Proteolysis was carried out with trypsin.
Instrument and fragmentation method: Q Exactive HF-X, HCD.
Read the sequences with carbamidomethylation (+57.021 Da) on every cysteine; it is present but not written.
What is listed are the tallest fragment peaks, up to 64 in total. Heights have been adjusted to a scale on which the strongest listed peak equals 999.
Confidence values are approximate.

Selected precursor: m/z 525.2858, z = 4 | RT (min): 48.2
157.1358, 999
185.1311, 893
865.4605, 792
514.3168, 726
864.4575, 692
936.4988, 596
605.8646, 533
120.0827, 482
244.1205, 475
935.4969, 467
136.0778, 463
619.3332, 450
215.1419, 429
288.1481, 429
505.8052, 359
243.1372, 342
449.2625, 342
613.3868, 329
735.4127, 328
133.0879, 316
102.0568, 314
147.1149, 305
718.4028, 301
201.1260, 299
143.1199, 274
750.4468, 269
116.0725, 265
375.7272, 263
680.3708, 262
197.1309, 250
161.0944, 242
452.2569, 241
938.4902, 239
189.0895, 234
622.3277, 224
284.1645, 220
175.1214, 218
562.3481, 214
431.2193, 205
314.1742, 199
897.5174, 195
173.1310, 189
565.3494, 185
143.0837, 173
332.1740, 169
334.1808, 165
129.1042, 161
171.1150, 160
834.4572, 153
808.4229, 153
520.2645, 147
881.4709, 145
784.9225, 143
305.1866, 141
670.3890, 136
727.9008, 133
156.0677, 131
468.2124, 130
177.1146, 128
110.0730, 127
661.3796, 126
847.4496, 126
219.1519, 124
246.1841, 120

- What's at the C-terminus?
  R = arginine.

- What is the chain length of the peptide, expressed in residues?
  It contains 18 residues.

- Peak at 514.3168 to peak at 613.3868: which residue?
  Gap: 99.0700 | Match: valine (V) | Residue mass: 99.0684

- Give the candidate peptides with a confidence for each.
  STIEVNDESLLFHVPNKR
How sure: confident, 99%

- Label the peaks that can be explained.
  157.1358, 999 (n/a)
185.1311, 893 (n/a)
865.4605, 792 (n/a)
514.3168, 726 (y4)
864.4575, 692 (n/a)
936.4988, 596 (n/a)
605.8646, 533 (y10++)
120.0827, 482 (immonium F)
244.1205, 475 (n/a)
935.4969, 467 (n/a)
136.0778, 463 (n/a)
619.3332, 450 (n/a)
215.1419, 429 (n/a)
288.1481, 429 (n/a)
505.8052, 359 (y8++)
243.1372, 342 (n/a)
449.2625, 342 (y7++)
613.3868, 329 (y5)
735.4127, 328 (n/a)
133.0879, 316 (n/a)
102.0568, 314 (immonium E)
147.1149, 305 (n/a)
718.4028, 301 (n/a)
201.1260, 299 (n/a)
143.1199, 274 (n/a)
750.4468, 269 (y6)
116.0725, 265 (n/a)
375.7272, 263 (y6++)
680.3708, 262 (n/a)
197.1309, 250 (n/a)
161.0944, 242 (a2)
452.2569, 241 (n/a)
938.4902, 239 (n/a)
189.0895, 234 (b2)
622.3277, 224 (n/a)
284.1645, 220 (b3-H2O)
175.1214, 218 (y1)
562.3481, 214 (y9++)
431.2193, 205 (b4)
314.1742, 199 (n/a)
897.5174, 195 (y7)
173.1310, 189 (n/a)
565.3494, 185 (n/a)
143.0837, 173 (n/a)
332.1740, 169 (n/a)
334.1808, 165 (n/a)
129.1042, 161 (n/a)
171.1150, 160 (n/a)
834.4572, 153 (y14++)
808.4229, 153 (n/a)
520.2645, 147 (n/a)
881.4709, 145 (n/a)
784.9225, 143 (y13++)
305.1866, 141 (n/a)
670.3890, 136 (y11++)
727.9008, 133 (y12++)
156.0677, 131 (n/a)
468.2124, 130 (n/a)
177.1146, 128 (n/a)
110.0730, 127 (immonium H)
661.3796, 126 (y11-H2O++)
847.4496, 126 (n/a)
219.1519, 124 (n/a)
246.1841, 120 (n/a)
Further peaks fit a co-eluting peptide: LAELNDFVK, charge 2, m/z 524.80; its peaks: y1 = 147.1149 | b2 = 185.1311 | y2 = 246.1841 | b3 = 314.1742 | y5 = 622.3277 | y6 = 735.4127 | y7 = 864.4575 | y8 = 935.4969